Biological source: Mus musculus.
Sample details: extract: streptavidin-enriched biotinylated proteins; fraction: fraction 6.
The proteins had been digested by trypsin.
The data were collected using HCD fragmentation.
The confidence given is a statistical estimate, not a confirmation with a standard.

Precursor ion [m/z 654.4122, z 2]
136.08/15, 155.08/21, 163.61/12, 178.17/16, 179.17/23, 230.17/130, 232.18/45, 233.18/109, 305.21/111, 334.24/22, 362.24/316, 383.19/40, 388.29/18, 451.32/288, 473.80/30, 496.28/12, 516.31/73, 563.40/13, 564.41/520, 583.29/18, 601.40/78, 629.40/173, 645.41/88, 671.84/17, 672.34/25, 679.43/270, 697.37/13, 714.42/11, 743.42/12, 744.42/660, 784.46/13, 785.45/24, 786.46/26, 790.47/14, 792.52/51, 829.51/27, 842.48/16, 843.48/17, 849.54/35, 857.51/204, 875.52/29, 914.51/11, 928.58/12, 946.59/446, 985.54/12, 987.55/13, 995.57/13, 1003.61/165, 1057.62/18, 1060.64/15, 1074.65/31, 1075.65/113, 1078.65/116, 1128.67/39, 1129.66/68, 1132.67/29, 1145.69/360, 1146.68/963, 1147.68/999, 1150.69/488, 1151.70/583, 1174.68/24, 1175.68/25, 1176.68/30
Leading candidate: (+304.21)-GPGIDIK(+304.21)
Probability correct: 99%
PTMs: a TMTpro tag on the N-terminus and a TMTpro tag on K7 | Molecular formula: C47[13C]14H104N10[15N]4O16 | Mass error: -0.6 ppm | Share of listed intensity explained: 42% | Bond coverage: 6 of 6 | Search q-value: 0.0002 | Source protein: AHNAK nucleoprotein (Ahnak, E9Q616) | Protein's organism: Mus musculus | Neutral mass: 1306.810 Da
Fragment annotation: 305.21 is cleaved tag, 334.24 is a1, 362.24 is b1, 383.19 is internal-PGID, 451.32 is y1, 473.80 is y6^2, 496.28 is internal-PGIDI, 516.31 is b3, 564.41 is y2, 601.40 is a4, 629.40 is b4, 645.41 is p-H2O^2, 679.43 is y3, 744.42 is b5, 792.52 is y4, 829.51 is a6, 849.54 is y5, 857.51 is b6, 928.58 is y6-H2O, 946.59 is y6